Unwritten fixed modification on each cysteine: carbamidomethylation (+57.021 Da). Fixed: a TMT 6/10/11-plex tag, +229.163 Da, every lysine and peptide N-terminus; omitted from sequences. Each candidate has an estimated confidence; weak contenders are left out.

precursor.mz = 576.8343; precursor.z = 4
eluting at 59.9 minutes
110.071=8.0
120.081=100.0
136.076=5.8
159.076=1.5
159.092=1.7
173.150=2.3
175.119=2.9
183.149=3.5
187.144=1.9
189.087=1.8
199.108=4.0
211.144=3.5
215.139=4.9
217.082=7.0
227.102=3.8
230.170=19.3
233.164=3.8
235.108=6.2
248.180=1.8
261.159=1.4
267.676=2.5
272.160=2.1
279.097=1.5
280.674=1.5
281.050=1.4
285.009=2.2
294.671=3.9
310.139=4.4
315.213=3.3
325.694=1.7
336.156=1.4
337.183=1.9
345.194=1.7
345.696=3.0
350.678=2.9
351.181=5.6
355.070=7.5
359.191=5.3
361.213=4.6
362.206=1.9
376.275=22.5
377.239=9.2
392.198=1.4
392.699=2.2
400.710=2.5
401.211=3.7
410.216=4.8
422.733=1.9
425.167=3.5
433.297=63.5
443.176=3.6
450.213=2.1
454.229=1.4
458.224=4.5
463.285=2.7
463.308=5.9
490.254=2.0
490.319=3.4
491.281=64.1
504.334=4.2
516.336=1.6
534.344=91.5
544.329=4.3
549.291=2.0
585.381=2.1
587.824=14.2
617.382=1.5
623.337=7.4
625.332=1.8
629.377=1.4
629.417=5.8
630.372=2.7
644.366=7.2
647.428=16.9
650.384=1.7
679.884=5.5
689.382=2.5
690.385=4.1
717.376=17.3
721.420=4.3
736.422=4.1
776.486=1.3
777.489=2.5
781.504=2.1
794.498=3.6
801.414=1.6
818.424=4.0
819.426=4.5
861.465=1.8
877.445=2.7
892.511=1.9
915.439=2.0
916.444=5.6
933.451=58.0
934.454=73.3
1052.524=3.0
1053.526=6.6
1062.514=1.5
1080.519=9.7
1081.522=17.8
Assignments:
376.275 → y1 +K
463.308 → y2 +S
623.337 → y3 +C
736.422 → y4 +I
650.384 → b4
325.694 → b4^2+
721.420 → b5 +A
361.213 → b5^2+
587.824 → b9^2+
644.366 → b10^2+ +L
679.884 → b11^2+ +A
110.071 → H immonium
230.170 → whole tag
Proposed sequence: VSPHAPLQDLAPIICSK
Posterior probability: 0.90
Runners-up: -
PTMs: only the fixed ones
Elemental formula: C98[13C]8H176N24[15N]2O28S
Precursor error: +0.2 ppm
Explained intensity: 12%
Protein: Cordon-bleu protein-like 1 (Cobll1, Q3UMF0)
Taxon: Mus musculus
Precursor neutral mass: 2303.308 Da
Stretches of unproven order: V1-H4, P6-D9, P12-I13
Probably co-isolated: FNPETDFLTGK, charge 3, m/z 576.32; its peaks: y2 433.297, b2 491.281, y3 534.344, y4 647.428, b4 717.376, y5 794.498, b5 818.424, b6 933.451, b7 1080.519

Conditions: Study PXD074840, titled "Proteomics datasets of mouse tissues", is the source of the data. The biological material was derived from Mus musculus. Digest: trypsin. Instrument: Orbitrap Exploris 240 (fragmentation by HCD).